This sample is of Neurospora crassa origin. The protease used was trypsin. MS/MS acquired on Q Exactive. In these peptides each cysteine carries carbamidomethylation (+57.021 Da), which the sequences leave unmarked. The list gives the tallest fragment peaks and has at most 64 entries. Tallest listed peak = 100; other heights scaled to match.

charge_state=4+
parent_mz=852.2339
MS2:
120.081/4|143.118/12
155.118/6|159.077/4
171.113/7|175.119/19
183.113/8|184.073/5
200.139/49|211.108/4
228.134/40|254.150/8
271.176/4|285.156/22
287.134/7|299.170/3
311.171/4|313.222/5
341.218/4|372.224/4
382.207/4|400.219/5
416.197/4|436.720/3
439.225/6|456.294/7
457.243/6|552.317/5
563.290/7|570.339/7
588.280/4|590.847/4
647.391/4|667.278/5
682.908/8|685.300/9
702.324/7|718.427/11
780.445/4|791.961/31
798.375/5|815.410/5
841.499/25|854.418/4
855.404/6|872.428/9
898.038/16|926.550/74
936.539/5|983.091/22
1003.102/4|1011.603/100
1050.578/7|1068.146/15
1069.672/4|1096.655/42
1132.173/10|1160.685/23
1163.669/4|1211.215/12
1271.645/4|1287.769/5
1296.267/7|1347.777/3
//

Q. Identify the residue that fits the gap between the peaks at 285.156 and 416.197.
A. The separation is 131.041, consistent with methionine (M) at residue mass 131.040.

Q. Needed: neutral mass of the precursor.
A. 3404.906 Da, which is the difference m/z − 1.00728 multiplied by 4.

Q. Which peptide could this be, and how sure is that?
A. NLGMGSAAIGLTGAGIGIGLVFAALLNGVARNPALR
Probability: 99%

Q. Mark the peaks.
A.
mz,ion
1011.603,y20++
926.550,y18++
200.139,a2+
1096.655,y22++
228.134,b2+
791.961,y15++
841.499,y16++
1160.685,y24++
983.091,y19++
285.156,b3+
175.119,y1+
898.038,y17++
1068.146,y21++
143.118,LG-CO internal
1211.215,y25++
718.427,y14++
1132.173,y23++
685.300,b8-NH3+
872.428,b10+
682.908,y13++
570.339,y5+
1050.578,y10-NH3+
171.113,LG internal
702.324,b8+
1296.267,y27++
287.134,GSAA internal
456.294,y4+
855.404,b10-NH3+
815.410,b9+
798.375,b9-NH3+
936.539,y9-NH3+
854.418,b10-H2O+
211.108,b2-NH3+
1271.645,b15+
271.176,y2-NH3+
416.197,b4+
647.391,y12++
159.077,SA internal
590.847,y11++
120.081,immonium F
1163.669,y11-NH3+
341.218,LLN internal
780.445,y7-NH3+
299.170,GAGI internal
1347.777,y13-NH3+

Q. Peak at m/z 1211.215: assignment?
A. The signal at m/z 1211.215 is annotated y25++: the last 25 residues (TGAGIGIGLVFAALLNGVARNPALR), charge 2+.

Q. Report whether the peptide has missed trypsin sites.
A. The number of missed sites is 1: after R31.

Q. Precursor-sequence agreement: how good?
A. By calculation the m/z is 852.2342, which means an error of -0.4 ppm.